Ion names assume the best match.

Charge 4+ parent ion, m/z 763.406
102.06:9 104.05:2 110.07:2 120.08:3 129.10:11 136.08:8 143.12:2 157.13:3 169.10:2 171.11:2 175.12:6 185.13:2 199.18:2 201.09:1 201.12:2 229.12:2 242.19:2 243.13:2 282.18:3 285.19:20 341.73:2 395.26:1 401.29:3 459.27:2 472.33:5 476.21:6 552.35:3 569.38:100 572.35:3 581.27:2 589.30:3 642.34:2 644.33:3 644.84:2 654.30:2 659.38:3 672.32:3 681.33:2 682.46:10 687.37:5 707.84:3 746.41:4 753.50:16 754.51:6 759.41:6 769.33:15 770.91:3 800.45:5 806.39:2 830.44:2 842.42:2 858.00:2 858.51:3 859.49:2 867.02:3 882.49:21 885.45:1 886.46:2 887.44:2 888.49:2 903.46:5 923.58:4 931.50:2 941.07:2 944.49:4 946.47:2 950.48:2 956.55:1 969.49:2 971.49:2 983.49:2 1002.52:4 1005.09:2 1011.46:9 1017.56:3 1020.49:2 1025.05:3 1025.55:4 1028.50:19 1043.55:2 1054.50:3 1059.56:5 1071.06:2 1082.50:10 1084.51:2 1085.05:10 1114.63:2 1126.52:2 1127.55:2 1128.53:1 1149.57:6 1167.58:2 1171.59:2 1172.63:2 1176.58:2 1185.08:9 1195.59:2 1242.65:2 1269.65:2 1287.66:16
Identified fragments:
175.12,y1
401.29,y3
472.33,y4
569.38,y5
285.19,y5++
682.46,y6
341.73,y6++
753.50,y7
882.49,y16++
1025.05,y19++
242.19,b2
687.37,b7
800.45,b8
903.46,b9
1002.52,b10
1059.56,b11
1172.63,b12
1287.66,b13
644.33,b13++
770.91,b15++
1028.50,b20++
1085.05,b21++
1149.57,b22++
1185.08,b23++
552.35,y5-NH3
885.45,b9-H2O
1269.65,b13-H2O
143.12,internal GL-CO
157.13,internal AL-CO
169.10,internal PA
171.11,internal GL
185.13,internal AL
201.09,internal EA
201.12,internal LD-CO
229.12,internal LD
243.13,internal LE
282.18,internal AIP
395.26,internal IPAL
654.30,internal PRPGMD
102.06,Imm-E
104.05,Imm-M
1025.55,y19++ isotope
Match: IKETGSALCVGLDPRPGMDDLEAIPALLR
Posterior probability: 98%
Modified residues: none | Chemical formula: C132H224N36O42S2 | Calculated monoisotopic mass: 3049.5940 Da | Matched intensity: 64% | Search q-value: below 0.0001 | Source protein: Orotidine-5'-phosphate decarboxylase (Amuc_1223, B2URG3) | Protein positions: 16-44 | Species: Akkermansia muciniphila | Observed mass: 3049.595 Da | Stretches of unproven order: I1-K2, E3-A7, P14-R15, P16-D20

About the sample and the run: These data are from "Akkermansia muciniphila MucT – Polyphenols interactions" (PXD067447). The sample derives from Akkermansia muciniphila ATCC BAA-835. Recorded for this sample: strain: MucT (ATCC BAA-835); material: cells; medium: basal medium; treatment: vehicle control; time: 12 h. Protease: trypsin. The peptide ions were fragmented by HCD; the mass spectrometer was Orbitrap Exploris 480.